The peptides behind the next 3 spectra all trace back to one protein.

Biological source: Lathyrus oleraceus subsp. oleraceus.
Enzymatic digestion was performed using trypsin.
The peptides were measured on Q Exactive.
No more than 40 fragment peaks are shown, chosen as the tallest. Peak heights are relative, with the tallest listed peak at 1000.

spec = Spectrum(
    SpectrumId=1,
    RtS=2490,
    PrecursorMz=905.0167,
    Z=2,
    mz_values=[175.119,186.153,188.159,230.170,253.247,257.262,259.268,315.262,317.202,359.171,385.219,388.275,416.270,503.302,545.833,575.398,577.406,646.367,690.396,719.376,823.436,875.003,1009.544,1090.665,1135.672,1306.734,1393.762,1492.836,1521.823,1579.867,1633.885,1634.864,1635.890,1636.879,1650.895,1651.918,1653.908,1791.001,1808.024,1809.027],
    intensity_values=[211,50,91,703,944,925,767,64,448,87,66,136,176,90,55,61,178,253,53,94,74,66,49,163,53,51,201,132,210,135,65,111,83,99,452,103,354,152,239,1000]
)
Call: (+229.16)-SVSSESK(+229.16)PFNLR (prob. 99%)
Fragment matches: y(1) +R 175.12; y(5) 646.37; y(7) +SK(+229.16) 1090.67; y(7)^2 545.83; y(9) +SE 1306.73; y(10) +S 1393.76; y(11) +V 1492.84; b(1) +(+229.16)-S 317.20; b(2) +V 416.27; b(3) +S 503.30; b(5) +SE 719.38; b(10) 1521.82; y(3)-NH3 385.22; a(2) 388.28; parent 1809.03; PFN internal 359.17; intact tag 230.17

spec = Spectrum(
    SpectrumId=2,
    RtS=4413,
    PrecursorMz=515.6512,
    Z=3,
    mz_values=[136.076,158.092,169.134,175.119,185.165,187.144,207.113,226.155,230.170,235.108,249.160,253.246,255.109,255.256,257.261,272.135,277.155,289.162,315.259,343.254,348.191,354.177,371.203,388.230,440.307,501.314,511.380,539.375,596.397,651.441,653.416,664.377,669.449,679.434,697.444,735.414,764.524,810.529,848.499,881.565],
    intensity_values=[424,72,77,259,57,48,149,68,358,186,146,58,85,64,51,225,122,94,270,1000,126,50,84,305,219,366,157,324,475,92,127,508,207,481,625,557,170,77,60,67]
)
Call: (+229.16)-LPVGTIAYLVNR (prob. 99%)
Fragment matches: y(1) +R 175.12; y(2) +N 289.16; y(3) +V 388.23; y(4) +L 501.31; y(5) +Y 664.38; y(6) +A 735.41; y(7) +I 848.50; b(1) +(+229.16)-L 343.25; b(2) +P 440.31; b(3) +V 539.38; b(4) +G 596.40; b(5) +T 697.44; b(6) +I 810.53; b(7) +A 881.57; y(1)-NH3 158.09; y(2)-NH3 272.14; y(3)-NH3 371.20; b(5)-H2O 679.43; a(1) 315.26; a(3) 511.38; a(5) 669.45; AY-CO internal 207.11; AY internal 235.11; YL-CO internal 249.16; YL internal 277.16; IAY internal 348.19; immonium Y 136.08; intact tag 230.17

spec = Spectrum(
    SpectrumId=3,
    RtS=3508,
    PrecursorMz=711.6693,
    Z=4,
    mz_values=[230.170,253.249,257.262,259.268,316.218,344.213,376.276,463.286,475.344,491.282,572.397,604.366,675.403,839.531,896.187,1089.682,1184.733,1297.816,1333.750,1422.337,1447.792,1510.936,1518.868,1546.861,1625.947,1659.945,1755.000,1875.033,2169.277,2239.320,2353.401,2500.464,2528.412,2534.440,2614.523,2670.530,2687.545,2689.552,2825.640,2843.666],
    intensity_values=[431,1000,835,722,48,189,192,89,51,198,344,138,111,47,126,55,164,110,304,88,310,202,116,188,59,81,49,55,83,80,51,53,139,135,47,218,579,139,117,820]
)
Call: (+229.16)-NFLAGK(+229.16)EDNVISQIQRPVK(+229.16) (prob. 90%)
Fragment matches: y(1) +K(+229.16) 376.28; y(2) +V 475.34; y(3) +P 572.40; y(8) 1184.73; y(9) +I 1297.82; y(11) +NV 1510.94; y(12) +D 1625.95; y(13) +E 1755.00; y(15) +GK(+229.16) 2169.28; y(17) +LA 2353.40; y(18) +F 2500.46; b(1) +(+229.16)-N 344.21; b(2) +F 491.28; b(3) +L 604.37; b(4) +A 675.40; b(6) +GK(+229.16) 1089.68; b(8) +ED 1333.75; b(9) +N 1447.79; b(10) +V 1546.86; b(11) +I 1659.95; b(13) +SQ 1875.03; y(5)-NH3 839.53; a(1) 316.22; a(2) 463.29; a(10) 1518.87; parent^2 1422.34; parent 2843.67; intact tag 230.17

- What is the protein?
  Cupin type-1 domain-containing protein (KIW84_056028, A0A9D4X1R0, Pisum sativum).

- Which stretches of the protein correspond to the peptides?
  LPVGTIAYLVNR (127-138), SVSSESKPFNLR (246-257), NFLAGKEDNVISQIQRPVK (396-414).

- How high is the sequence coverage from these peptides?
  9% of the sequence (43 out of 463 residues).